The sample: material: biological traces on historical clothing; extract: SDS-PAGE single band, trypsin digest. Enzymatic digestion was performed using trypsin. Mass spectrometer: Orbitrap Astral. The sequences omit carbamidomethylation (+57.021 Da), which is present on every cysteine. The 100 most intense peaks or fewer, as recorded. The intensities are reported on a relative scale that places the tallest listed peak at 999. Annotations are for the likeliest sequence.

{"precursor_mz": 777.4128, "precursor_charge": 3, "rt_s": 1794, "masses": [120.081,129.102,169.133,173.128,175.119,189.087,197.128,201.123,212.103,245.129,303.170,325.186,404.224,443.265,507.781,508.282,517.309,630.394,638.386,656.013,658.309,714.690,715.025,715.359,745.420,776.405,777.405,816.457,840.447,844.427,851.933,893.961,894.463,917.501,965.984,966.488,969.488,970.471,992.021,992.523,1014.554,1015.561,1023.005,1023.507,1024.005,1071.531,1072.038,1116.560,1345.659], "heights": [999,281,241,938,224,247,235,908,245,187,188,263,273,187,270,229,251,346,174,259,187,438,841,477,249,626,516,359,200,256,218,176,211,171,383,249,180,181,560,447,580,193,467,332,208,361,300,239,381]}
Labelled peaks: y1 175.119; y3 404.224; y4 517.309; y5 630.394; y6 745.420; y7 816.457; y8 917.501; y9 1014.554; y9++ 507.781; y12 1345.659; y15++ 844.427; y16++ 893.961; y18++ 992.021; b2 201.123; a2 173.128; internal PV-CO 169.133; internal PV 197.128; internal FP 245.129; internal FPVV 443.265; internal PVVDKV 638.386; imm(F) 120.081; y9++ isotope 508.282; y16++ isotope 894.463; y18++ isotope 992.523; y9 isotope 1015.561
Best match: SIFPVVDKVSDEPTADLLTQR 99%
Calculated mass: 2329.2165 Da
Error: +0.0 ppm
Bonds covered: 13 of 20
Measured neutral mass: 2329.217 Da
Order not shown by the fragments: S1-I2, P4-V5, D7-V9, S10-E12, T19-Q20